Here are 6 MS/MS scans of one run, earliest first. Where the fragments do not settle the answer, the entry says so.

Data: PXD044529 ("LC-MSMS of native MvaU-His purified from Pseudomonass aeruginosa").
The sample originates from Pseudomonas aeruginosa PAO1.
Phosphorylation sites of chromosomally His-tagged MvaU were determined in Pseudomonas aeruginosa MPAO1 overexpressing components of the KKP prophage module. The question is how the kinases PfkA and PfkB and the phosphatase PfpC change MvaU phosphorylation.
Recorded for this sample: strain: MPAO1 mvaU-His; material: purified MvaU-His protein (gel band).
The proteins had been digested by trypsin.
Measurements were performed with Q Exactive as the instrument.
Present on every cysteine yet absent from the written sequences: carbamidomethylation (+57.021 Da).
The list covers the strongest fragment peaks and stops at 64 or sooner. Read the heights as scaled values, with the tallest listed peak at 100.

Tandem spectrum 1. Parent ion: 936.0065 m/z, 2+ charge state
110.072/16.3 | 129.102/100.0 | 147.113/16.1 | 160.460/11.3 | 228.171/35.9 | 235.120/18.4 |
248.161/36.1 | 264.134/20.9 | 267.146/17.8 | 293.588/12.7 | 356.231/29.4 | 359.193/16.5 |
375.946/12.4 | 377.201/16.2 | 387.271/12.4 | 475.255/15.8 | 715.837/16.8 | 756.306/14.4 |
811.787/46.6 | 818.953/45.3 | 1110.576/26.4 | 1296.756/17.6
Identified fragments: y1 (147.113); y2 (248.161); y3 (377.201); y10 (1110.576); b2 (228.171); b3 (356.231); y1-H2O (129.102); y3-H2O (359.193); imm(H) (110.072)
Possible identities:
1. VKQYKNPHTGEVIETK (90%)
Theoretical neutral mass: 1869.9949 Da
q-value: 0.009

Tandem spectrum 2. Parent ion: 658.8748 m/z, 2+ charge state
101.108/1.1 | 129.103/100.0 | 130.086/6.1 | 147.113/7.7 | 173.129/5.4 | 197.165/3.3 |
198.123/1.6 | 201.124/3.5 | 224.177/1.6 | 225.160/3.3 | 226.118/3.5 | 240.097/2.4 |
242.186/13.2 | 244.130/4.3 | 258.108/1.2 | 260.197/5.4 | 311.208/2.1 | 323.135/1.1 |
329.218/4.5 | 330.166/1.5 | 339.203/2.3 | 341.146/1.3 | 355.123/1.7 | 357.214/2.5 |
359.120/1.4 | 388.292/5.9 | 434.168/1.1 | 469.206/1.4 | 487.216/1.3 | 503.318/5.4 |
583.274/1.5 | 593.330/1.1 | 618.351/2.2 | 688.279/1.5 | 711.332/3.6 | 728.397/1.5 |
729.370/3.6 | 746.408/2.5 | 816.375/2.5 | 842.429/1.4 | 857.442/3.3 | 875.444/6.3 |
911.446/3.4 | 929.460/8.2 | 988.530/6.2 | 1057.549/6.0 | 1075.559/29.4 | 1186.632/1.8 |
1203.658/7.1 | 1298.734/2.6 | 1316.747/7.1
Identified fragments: y1 (147.113); y2 (260.197); y3 (388.292); y4 (503.318); y5 (618.351); y6 (746.408); y7 (875.444); y8 (988.530); y9 (1075.559); y10 (1203.658); b2 (242.186); b3 (329.218); b8 (929.460); b9 (1057.549); y1-H2O (129.103); y1-NH3 (130.086); y6-H2O (728.397); y7-H2O (857.442); y10-NH3 (1186.632); y10-H2O++ (593.330); b2-H2O (224.177); b2-NH3 (225.160); b3-H2O (311.208); b8-H2O (911.446); parent (1316.747); SL-CO internal (173.129); SL internal (201.124); EQ-H2O internal (240.097); DK internal (244.130); EQ internal (258.108); SLE internal (330.166); DKL internal (357.214); QDD internal (359.120); QDDK internal (487.216); imm(K) (101.108)
Possible identities:
1. LKSLEQDDKLK (99%)
Theoretical neutral mass: 1315.7347 Da
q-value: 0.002

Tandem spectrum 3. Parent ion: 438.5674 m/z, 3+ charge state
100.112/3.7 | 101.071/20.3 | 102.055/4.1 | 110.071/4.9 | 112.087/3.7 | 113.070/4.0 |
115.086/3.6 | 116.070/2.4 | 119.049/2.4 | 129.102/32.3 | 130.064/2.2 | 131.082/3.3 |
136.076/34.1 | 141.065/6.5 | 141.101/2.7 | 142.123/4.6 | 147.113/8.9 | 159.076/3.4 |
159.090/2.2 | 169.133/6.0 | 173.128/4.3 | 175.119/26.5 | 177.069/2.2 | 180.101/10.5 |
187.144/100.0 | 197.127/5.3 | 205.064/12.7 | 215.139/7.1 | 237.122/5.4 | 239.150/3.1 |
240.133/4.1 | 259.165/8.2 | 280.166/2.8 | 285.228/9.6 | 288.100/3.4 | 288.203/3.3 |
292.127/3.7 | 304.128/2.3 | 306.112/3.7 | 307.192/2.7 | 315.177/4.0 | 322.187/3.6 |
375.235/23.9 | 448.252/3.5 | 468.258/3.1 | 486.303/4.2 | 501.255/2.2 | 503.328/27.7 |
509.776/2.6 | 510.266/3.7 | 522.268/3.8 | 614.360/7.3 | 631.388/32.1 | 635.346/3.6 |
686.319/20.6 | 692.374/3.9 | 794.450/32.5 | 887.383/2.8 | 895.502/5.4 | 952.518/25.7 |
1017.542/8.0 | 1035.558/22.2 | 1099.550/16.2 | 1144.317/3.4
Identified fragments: y1 (175.119); y2 (288.203); y3 (375.235); y4 (503.328); y5 (631.388); y6 (794.450); y7 (895.502); y7++ (448.252); y8 (952.518); y9 (1099.550); b2 (215.139); y4-NH3 (486.303); y5-NH3 (614.360); y5-H2O++ (307.192); y9-CH4SO (1035.558); b2-H2O (197.127); a2 (187.144); GT-CO internal (131.082); GT-H2O internal (141.065); GT internal (159.076); M[Oxidation]G-CO internal (177.069); M[Oxidation]G internal (205.064); M[Oxidation]GT-H2O internal (288.100); YQ internal (292.127); M[Oxidation]GT internal (306.112); imm(Q) (101.071); imm(R-NH3) (112.087); imm(Y) (136.076)
Possible identities:
1. TLM[Oxidation]GTYQKSLR (99%)
Theoretical neutral mass: 1312.6809 Da
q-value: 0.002

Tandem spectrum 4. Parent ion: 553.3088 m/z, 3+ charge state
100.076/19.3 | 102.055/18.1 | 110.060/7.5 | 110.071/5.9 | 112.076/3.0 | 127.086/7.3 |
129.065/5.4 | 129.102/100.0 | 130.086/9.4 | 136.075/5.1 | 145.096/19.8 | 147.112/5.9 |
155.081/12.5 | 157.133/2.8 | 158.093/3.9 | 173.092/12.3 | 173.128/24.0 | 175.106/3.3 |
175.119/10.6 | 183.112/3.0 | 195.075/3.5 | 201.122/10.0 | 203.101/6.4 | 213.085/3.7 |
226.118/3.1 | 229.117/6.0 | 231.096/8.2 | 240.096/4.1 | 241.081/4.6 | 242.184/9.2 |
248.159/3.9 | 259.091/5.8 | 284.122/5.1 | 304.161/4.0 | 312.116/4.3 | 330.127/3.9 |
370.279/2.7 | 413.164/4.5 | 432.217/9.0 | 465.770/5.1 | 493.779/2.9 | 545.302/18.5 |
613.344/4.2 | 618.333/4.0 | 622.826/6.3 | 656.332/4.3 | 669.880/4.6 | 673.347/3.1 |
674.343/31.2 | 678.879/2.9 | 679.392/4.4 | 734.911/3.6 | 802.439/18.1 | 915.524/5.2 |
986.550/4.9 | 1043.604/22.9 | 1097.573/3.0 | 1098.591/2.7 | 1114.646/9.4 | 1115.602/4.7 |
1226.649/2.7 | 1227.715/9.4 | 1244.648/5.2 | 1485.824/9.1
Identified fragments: y1 (147.112); y7 (915.524); y12 (1485.824); b2 (173.092); y1-H2O (129.102); y1-NH3 (130.086); y2-H2O (242.184); b2-H2O (155.081); b3-H2O (284.122); b4-H2O (413.164); a2 (145.096); EEA-H2O internal (312.116); EEA internal (330.127); imm(E) (102.055)
Possible identities:
1. ATEEAIKELQERLK (90%)
Theoretical neutral mass: 1656.9046 Da
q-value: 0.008

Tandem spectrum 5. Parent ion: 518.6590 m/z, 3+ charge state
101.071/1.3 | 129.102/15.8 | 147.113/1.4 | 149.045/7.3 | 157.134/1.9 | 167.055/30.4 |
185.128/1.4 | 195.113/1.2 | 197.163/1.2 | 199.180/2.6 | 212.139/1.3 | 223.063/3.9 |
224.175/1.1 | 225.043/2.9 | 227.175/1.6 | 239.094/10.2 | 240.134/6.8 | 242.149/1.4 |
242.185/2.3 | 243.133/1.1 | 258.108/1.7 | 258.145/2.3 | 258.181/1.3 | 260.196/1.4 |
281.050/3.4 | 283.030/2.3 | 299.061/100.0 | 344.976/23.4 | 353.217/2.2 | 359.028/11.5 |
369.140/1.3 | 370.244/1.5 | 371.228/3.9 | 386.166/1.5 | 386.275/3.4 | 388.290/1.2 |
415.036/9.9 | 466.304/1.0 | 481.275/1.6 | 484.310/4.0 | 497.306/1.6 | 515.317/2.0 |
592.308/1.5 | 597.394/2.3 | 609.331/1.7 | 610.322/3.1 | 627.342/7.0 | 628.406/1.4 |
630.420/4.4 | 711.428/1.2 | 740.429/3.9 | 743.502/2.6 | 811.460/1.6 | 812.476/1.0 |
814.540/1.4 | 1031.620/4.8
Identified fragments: y1 (147.113); y2 (260.196); y3 (388.290); y5 (630.420); y6 (743.502); y7 (814.540); b2 (242.185); b3 (370.244); b5 (627.342); b6 (740.429); b7 (811.460); y1-H2O (129.102); b2-H2O (224.175); b3-NH3 (353.217); b4-H2O (481.275); b5-H2O (609.331); b5-NH3 (610.322); imm(Q) (101.071)
Possible identities:
1. KLQEQLALLEKLK (90%)
Theoretical neutral mass: 1552.9552 Da
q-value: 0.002

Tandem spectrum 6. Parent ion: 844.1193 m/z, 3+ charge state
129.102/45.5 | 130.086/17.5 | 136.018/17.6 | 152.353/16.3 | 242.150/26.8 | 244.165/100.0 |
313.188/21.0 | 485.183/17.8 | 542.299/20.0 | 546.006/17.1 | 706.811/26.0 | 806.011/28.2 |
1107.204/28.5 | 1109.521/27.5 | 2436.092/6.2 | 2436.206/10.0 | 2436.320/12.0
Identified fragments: y2 (244.165); b2 (242.150); b3 (313.188); y1-H2O (129.102); y1-NH3 (130.086)
Possible identities:
1. LQALM[Oxidation]DKYGM[Oxidation]TLHNIIAILDPK (55%)